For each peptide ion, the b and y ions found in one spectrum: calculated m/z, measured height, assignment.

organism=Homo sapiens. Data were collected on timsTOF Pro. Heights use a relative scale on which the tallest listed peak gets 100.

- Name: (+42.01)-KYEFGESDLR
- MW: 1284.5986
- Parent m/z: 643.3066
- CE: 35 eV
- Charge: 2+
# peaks
288.2030 [81] y2
334.1761 [43] b2
403.2299 [35] y3
463.2187 [90] b3
490.2620 [37] y4
619.3046 [41] y5
676.3260 [81] y6
796.3512 [15] b6
823.3945 [100] y7
883.3832 [14] b7
952.4371 [12] y8
998.4102 [16] b8
1115.5004 [29] y9

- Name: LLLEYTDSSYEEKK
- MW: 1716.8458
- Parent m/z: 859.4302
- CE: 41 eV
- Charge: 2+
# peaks
227.1754 [100] b2
275.2078 [30] y2
340.2595 [41] b3
404.2504 [35] y3
469.3021 [28] b4
533.2930 [41] y4
632.3654 [44] b5
696.3563 [17] y5
733.4131 [32] b6
783.3883 [12] y6
870.4203 [5] y7
935.4720 [11] b8
985.4473 [21] y8
1022.5041 [5] b9
1086.4950 [25] y9
1249.5583 [27] y10
1314.6100 [11] b11
1378.6008 [20] y11
1491.6849 [15] y12

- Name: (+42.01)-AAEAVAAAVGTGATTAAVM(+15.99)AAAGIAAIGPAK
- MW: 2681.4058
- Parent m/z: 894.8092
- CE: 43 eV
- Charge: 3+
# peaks
314.1347 [53] b3
372.2242 [51] y4
385.1718 [95] b4
484.2402 [66] b5
485.3082 [44] y5
555.2773 [48] b6
556.3453 [63] y6
579.3210 [90] y13++
626.3144 [100] b7
627.3824 [56] y7
697.3516 [62] b8
740.4665 [44] y8
796.4199 [23] b9
797.4880 [26] y9
836.4586 [26] y19++
853.4414 [93] b10
868.5251 [27] y10
915.4931 [44] y21++
939.5622 [44] y11
944.0038 [97] y22++
954.4891 [23] b11
993.5381 [51] y23++
1010.5993 [31] y12
1064.5752 [21] y25++
1157.6348 [41] y13
1256.7031 [35] y14